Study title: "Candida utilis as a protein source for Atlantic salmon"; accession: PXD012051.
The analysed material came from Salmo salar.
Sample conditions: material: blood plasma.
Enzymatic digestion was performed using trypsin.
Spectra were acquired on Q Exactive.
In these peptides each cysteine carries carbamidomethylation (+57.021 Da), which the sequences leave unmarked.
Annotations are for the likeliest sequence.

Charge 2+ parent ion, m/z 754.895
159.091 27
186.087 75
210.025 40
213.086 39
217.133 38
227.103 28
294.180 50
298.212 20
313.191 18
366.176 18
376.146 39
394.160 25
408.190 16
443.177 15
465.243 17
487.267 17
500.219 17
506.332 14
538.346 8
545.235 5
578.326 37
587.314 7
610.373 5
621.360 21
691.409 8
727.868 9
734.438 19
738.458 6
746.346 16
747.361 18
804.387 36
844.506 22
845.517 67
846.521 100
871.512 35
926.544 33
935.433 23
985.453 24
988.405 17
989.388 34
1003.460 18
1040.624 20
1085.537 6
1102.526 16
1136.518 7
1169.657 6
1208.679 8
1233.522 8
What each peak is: y2 294.180, b2-H2O 213.086, b3-H2O 376.146, y7 871.512, b3 394.160, b8-H2O 985.453, y5 621.360, y6 734.438, b8 1003.460, internal HID 366.176, internal HIDV 465.243, b9 1102.526, y4 506.332
Candidates, best first: {"ETYMLHIDVLFK": 0.99}
Mods: none; Monoisotopic mass: 1507.7745 Da; Intensity explained: 29%; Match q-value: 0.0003; Protein: Complement C3 isoform X1 (LOC106564830, A0A1S3L7F1); Position in protein: 1370-1381; Protein's organism: Salmo salar; Neutral mass: 1507.775 Da